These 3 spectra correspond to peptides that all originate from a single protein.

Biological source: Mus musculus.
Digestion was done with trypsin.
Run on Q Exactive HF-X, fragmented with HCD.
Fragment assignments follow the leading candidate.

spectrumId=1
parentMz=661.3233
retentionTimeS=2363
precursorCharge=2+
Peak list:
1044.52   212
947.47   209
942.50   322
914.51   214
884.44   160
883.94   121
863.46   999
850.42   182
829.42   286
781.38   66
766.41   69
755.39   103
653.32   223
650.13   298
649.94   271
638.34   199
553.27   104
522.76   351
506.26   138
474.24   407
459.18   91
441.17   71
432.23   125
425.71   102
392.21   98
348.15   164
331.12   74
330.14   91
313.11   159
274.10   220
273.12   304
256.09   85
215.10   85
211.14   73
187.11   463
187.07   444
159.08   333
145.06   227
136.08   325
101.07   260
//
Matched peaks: 392.21 -> y_4 | 506.26 -> y_5 | 653.32 -> y_6 | 766.41 -> y_7 | 863.46 -> y_8 | 432.23 -> y_8^2 | 187.07 -> b_2 | 274.10 -> b_3 | 331.12 -> b_4 | 459.18 -> b_5 | 256.09 -> b_3-H2O | 313.11 -> b_4-H2O | 441.17 -> b_5-H2O | 159.08 -> a_2 | 273.12 -> int. SGQ | 101.07 -> immonium Q
Best hit: DASGQPIFNSSAK (prob. 0.99)

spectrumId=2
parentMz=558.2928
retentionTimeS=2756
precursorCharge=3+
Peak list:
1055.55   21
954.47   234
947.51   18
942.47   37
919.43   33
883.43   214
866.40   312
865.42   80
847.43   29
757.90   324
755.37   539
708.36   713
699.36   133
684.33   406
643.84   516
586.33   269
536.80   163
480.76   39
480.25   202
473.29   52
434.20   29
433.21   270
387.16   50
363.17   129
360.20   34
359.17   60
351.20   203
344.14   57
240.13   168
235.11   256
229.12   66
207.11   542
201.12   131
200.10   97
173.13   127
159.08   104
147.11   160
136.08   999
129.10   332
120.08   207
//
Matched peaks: 360.20 -> y_3 | 473.29 -> y_4 | 536.80 -> y_9^2 | 586.33 -> y_10^2 | 643.84 -> y_11^2 | 708.36 -> y_12^2 | 757.90 -> y_13^2 | 159.08 -> b_2 | 942.47 -> y_8-NH3 | 1055.55 -> y_9-NH3 | 699.36 -> y_12-H2O^2 | 240.13 -> b_3-H2O | 344.14 -> int. VED
Best hit: GTVEDVISRNEIQGR (prob. 0.99)

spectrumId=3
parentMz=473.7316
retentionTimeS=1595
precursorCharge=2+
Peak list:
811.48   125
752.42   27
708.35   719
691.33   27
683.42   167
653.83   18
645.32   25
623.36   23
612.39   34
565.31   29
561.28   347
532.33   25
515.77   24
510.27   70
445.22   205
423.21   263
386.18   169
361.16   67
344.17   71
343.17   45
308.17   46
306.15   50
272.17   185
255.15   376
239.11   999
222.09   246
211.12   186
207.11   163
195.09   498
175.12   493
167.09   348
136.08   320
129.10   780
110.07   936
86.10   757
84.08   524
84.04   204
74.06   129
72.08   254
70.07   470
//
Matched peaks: 175.12 -> y_1 | 272.17 -> y_2 | 561.28 -> y_5 | 708.35 -> y_6 | 423.21 -> y_7^2 | 239.11 -> b_2 | 386.18 -> b_3 | 255.15 -> y_2-NH3 | 691.33 -> y_6-NH3 | 74.06 -> a_1 | 211.12 -> a_2 | 306.15 -> int. FAS | 70.07 -> immonium P | 110.07 -> immonium H
Best hit: THFASMPR (prob. 0.99)

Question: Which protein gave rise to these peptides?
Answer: NF-kappa-B-repressing factor (Nkrf, Q8BY02).

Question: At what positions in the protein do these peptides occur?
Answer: THFASMPR (87-94), DASGQPIFNSSAK (323-335), GTVEDVISRNEIQGR (525-539).

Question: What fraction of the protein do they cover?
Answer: 5%, that is 36 of 690 residues.